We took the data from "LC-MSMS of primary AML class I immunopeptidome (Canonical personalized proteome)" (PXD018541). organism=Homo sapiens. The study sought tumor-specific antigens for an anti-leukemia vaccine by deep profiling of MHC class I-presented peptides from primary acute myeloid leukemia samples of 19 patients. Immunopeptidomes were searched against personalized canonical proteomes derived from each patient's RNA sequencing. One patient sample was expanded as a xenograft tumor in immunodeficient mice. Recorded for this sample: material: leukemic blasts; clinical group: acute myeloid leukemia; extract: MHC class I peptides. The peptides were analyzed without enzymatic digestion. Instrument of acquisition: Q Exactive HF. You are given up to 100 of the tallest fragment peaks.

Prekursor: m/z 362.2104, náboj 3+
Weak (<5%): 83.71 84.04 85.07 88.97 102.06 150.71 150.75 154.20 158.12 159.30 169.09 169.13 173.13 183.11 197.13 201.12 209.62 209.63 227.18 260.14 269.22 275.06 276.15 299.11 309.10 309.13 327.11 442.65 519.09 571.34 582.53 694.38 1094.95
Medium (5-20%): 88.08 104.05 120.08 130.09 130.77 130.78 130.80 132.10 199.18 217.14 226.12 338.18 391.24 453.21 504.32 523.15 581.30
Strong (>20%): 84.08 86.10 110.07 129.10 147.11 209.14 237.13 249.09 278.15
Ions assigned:
86.10: L/I immonium
129.10: y1-H2O
84.08: K-NH3 immonium
237.13: b2
110.07: H immonium
147.11: y1
209.14: a2
278.15: y2
130.09: y1-NH3
391.24: y3
453.21: b4
581.30: b5
104.05: M immonium
199.18: int(II-CO)
504.32: y4
338.18: b3
260.14: y2-H2O
227.18: int(II)
694.38: b6
183.11: int(VT-H2O)
173.13: int(VT-CO)
201.12: int(VT)
Possible identities:
- HVTDKIIMK: 99%
Mods: none | Chemical formula: C48H85N13O13S | Calculated mass: 1083.6111 Da | Intensity explained: 72% | Backbone bonds with an ion: 7 of 8 | Protein: tRNA N6-adenosine threonylcarbamoyltransferase, mitochondrial (OSGEPL1, Q9H4B0) | Protein positions: 258-266 | Protein's organism: Homo sapiens | Precursor neutral mass: 1083.609 Da | Order not fixed by the main ion series: H1-V2